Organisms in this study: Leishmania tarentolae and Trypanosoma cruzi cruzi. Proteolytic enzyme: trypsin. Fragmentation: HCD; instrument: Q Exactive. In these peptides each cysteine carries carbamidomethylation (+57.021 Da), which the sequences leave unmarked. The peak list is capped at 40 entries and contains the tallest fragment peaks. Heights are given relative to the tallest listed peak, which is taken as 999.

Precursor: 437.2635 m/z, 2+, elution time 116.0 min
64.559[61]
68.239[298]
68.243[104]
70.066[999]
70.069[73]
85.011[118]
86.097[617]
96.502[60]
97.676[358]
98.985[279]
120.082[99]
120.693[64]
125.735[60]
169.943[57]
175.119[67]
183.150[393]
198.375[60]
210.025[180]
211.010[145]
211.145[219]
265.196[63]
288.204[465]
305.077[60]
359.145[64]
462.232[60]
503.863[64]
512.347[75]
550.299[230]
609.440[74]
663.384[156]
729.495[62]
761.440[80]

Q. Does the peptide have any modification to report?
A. No reportable modification.

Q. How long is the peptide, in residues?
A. 7 residues in total.

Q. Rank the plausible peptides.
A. LPLFDLR (prob. 0.98)

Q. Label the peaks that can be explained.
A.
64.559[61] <unknown>
68.239[298] <unknown>
68.243[104] <unknown>
70.066[999] <Imm-P>
70.069[73] <unknown>
85.011[118] <unknown>
86.097[617] <Imm-L/I>
96.502[60] <unknown>
97.676[358] <unknown>
98.985[279] <unknown>
120.082[99] <Imm-F>
120.693[64] <unknown>
125.735[60] <unknown>
169.943[57] <unknown>
175.119[67] <y1>
183.150[393] <a2>
198.375[60] <unknown>
210.025[180] <unknown>
211.010[145] <unknown>
211.145[219] <b2>
265.196[63] <unknown>
288.204[465] <y2>
305.077[60] <unknown>
359.145[64] <unknown>
462.232[60] <unknown>
503.863[64] <unknown>
512.347[75] <unknown>
550.299[230] <y4>
609.440[74] <unknown>
663.384[156] <y5>
729.495[62] <unknown>
761.440[80] <unknown>

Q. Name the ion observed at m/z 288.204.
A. m/z 288.204 is due to y2, that is, the last 2 residues (LR), charge 1+.

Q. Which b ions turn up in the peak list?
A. b2.